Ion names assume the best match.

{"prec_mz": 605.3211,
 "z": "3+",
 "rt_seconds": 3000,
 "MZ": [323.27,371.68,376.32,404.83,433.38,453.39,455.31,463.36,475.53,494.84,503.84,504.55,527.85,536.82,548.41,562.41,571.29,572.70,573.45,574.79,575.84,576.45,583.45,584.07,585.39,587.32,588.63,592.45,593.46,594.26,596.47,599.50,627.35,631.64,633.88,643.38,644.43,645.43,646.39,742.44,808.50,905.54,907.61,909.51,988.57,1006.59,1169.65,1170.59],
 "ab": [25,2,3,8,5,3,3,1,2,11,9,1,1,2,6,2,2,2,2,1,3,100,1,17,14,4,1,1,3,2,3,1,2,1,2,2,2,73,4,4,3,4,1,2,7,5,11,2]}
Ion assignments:
323.27  y4^2
376.32  y1
404.83  y5^2
433.38  y2
453.39  b6^2
455.31  y6^2
494.84  b7-H2O^2
503.84  b7^2
536.82  y7^2
548.41  y3
576.45  b8-H2O^2
585.39  b8^2
645.43  y4
646.39  y4 iso1
742.44  b5
808.50  y5
905.54  b6
909.51  y6
988.57  b7-H2O
1006.59  b7
1169.65  b8
1170.59  b8 iso1
Top hit: [+229.1629]-NNGQVYTYPDGK[+229.1629] [confident, 99%]
Modifications: a TMT 6/10/11-plex tag on the N-terminus and a TMT 6/10/11-plex tag on K12; Intensity explained: 83%; Protein: MBT domain-containing protein 1 (MBTD1, Q05BQ5); Residues: 37-48; Precursor neutral mass: 1812.941 Da; Residues whose order the peaks leave open: N1-V5

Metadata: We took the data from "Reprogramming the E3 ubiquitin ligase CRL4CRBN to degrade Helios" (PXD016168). In terms of species, the sample is from Homo sapiens. Recorded for this sample: run type: fraction series; strain: Jurkat; material: cells; health: T-cell acute lymphoblastic leukemia cell line; time: 4 hours; tmt channels: vehicle (DMSO) x3, ALV1 1 µM, ALV2 1 µM; fraction: 14. Peptides were generated by digestion with trypsin. Instrument and fragmentation method: Orbitrap Fusion Lumos, CID. Expect fragment mass errors of up to 0.5 m/z.